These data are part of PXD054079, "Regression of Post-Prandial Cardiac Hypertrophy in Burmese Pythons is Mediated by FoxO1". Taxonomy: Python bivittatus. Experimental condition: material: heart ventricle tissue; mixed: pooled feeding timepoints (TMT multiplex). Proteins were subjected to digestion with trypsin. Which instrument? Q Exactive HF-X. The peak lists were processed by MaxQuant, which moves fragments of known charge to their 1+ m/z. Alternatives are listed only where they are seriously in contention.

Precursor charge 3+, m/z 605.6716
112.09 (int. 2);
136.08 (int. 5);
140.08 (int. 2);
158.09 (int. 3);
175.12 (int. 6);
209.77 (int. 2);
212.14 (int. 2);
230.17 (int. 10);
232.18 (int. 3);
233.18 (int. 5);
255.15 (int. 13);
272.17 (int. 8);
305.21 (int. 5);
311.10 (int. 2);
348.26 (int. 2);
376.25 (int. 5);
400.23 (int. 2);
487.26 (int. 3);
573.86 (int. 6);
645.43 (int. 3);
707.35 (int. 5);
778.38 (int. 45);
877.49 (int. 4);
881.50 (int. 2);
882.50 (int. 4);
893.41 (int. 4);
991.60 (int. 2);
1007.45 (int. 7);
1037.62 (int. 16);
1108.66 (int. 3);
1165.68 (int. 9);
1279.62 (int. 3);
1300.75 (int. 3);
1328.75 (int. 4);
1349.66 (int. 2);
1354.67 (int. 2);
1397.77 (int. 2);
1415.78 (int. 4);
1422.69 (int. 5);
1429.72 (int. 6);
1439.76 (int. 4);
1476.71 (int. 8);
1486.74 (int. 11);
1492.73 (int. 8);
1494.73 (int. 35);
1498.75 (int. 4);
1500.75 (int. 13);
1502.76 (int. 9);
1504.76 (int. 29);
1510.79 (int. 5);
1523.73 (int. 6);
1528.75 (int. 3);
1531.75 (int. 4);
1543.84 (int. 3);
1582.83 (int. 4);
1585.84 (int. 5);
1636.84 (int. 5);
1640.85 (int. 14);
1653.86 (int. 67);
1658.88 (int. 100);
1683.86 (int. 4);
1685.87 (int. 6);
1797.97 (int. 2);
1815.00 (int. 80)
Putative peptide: [TMTpro]-AK[TMTpro]NDAGYSQPR
Confidence in the match: 99%
Alternative assignments: none found
Calculated mass: 1813.9932 Da; Mass error: -0.1 ppm; Share of listed intensity explained: 37%; Cleavages seen: 10 of 10; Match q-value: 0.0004
Interpreted peaks: 175.12 = y(1) +R | 272.17 = y(2) +P | 400.23 = y(3) +Q | 487.26 = y(4) +S | 707.35 = y(6) +GY | 778.38 = y(7) +A | 893.41 = y(8) +D | 1007.45 = y(9) +N | 1439.76 = y(10) +K[TMTpro] | 376.25 = b(1) +[TMTpro]-A | 1037.62 = b(4) +K[TMTpro]ND | 1108.66 = b(5) +A | 1165.68 = b(6) +G | 1328.75 = b(7) +Y | 1415.78 = b(8) +S | 1543.84 = b(9) +Q | 158.09 = y(1)-NH3 | 255.15 = y(2)-NH3 | 1397.77 = b(8)-H2O | 348.26 = a(1) | 1300.75 = a(7) | 1815.00 = parent | 112.09 = imm. R-NH3 | 136.08 = imm. Y | 305.21 = intact tag